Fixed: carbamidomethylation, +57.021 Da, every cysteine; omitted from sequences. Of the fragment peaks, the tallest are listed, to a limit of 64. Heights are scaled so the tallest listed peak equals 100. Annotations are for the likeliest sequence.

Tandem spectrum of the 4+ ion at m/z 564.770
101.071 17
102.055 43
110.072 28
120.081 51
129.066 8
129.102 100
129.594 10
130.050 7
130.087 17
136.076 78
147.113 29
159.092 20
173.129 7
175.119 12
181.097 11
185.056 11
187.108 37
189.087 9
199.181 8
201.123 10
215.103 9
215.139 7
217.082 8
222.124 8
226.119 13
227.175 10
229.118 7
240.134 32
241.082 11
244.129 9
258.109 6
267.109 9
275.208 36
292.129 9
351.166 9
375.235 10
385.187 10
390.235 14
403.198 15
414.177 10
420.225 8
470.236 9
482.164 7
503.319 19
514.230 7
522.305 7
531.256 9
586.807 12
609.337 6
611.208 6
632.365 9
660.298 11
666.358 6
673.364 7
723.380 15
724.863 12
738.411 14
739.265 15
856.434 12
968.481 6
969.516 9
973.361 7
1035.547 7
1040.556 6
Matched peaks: 147.113 y1+ +K; 275.208 y2+ +K; 390.235 y3+ +D; 503.319 y4+ +L; 632.365 y5+ +E; 1035.547 y8+ +FQQ; 586.807 y9++ +H; 724.863 y11++ +FE; 129.102 y1-H2O+; 130.087 y1-NH3+; 129.594 y2-NH3++; 187.108 y3-NH3++; 240.134 b2-H2O+; 403.198 b3-H2O+; 531.256 b4-H2O+; 660.298 b5-H2O+; 102.055 a1+; 201.123 LD-CO internal; 229.118 LD internal; 244.129 DK internal; 258.109 QE internal; 267.109 EH internal; 292.129 YQ internal; 414.177 FEH internal; 420.225 KYQ internal; 101.071 imm. Q; 110.072 imm. H; 120.081 imm. F; 136.076 imm. Y
Leading candidate: EKYQEEFEHFQQELDKK selected as M+1 (confidence 90%)
Mods: none | Calculated monoisotopic mass: 2254.0542 Da | Bonds covered: 8 of 16 | Precursor neutral mass: 2255.051 Da (M+1 peak)

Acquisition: Sample: Homo sapiens. Sample details: material: bladder tissue; method: LC-MS/MS, Q Exactive HF. Enzyme used for proteolysis: trypsin. The data were collected using HCD fragmentation.